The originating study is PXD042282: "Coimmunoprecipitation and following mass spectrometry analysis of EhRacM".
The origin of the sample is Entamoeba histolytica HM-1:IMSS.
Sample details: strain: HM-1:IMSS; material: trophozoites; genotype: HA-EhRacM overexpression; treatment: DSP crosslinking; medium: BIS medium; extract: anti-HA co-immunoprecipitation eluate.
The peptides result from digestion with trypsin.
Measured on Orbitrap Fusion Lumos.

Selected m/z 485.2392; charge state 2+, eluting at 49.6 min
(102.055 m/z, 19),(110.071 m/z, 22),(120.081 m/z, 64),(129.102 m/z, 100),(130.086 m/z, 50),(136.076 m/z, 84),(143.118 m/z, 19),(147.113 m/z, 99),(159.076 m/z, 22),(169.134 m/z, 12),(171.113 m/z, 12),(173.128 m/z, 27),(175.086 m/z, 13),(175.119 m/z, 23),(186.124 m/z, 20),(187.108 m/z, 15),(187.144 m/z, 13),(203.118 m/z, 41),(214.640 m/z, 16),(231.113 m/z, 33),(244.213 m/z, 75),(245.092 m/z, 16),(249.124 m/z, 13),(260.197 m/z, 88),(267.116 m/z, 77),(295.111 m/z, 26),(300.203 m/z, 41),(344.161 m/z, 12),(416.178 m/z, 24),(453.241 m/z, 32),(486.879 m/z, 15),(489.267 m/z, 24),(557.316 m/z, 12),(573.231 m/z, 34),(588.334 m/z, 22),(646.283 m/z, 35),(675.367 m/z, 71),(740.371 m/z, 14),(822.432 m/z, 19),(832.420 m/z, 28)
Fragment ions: 120.081 [Imm-F], 129.102 [y1-H2O], 130.086 [y1-NH3], 147.113 [y1], 231.113 [b2-CH4SO], 260.197 [y2], 267.116 [a2], 295.111 [b2], 416.178 [internal SVND], 453.241 [precursor-CH4SO 2+], 489.267 [y4], 588.334 [y5], 646.283 [b6-CH4SO], 675.367 [y6], 822.432 [y7]
Best match: M[Oxidation]FSVNDIK (0.99)
Modifications: oxidation on M1
Molecular formula: C42H68N10O14S
Error: +0.1 ppm
Matched intensity: 55%
Backbone bonds with an ion: 6 of 7
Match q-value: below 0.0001
Protein: 3',5'-bisphosphate nucleotidase (EHI_193350, C4M4T9)
Position in protein: 170-177
Species: Entamoeba histolytica
Neutral mass: 968.464 Da